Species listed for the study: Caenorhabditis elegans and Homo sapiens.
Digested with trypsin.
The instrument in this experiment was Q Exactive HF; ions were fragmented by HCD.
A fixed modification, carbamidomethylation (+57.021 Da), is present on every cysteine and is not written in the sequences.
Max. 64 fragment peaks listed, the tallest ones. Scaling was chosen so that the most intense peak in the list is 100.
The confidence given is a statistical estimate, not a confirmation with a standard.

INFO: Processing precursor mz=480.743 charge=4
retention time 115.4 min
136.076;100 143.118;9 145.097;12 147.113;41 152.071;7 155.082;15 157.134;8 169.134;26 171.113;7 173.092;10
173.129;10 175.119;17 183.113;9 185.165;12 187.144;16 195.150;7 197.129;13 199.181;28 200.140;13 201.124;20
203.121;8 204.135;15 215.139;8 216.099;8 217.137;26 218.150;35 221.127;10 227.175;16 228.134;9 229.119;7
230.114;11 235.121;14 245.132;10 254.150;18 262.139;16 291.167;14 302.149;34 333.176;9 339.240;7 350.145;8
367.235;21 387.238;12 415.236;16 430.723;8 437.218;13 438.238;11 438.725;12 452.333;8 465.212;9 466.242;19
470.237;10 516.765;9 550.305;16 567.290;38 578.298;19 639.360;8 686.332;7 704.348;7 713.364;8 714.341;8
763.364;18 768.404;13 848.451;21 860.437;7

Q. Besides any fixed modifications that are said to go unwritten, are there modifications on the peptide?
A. The answer is no.

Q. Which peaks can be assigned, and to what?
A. 136.08 = imm(Y); 147.11 = y1; 200.14 = y2-H2O; 201.12 = y2-NH3; 218.15 = y2; 228.13 = int(AGV); 230.11 = int(TAG); 302.15 = int(PGF); 333.18 = y3; 350.15 = int(PHD); 415.24 = int(PGFL); 430.72 = y8++; 437.22 = a4; 465.21 = b4; 466.24 = y9++; 470.24 = y4; 516.77 = y10++; 550.31 = a5; 567.29 = y5; 578.30 = b5; 686.33 = y6-H2O; 704.35 = y6; 860.44 = y8

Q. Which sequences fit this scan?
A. YPGFLYFTAGVHPHDAK (0.99)

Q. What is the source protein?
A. Deoxyribonuclease TATDN1 (crn-2, G5EG18, Caenorhabditis elegans), residues 57 to 73.

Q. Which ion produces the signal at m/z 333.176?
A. m/z 333.176 corresponds to y3, i.e. the last 3 residues (DAK), charge 1+.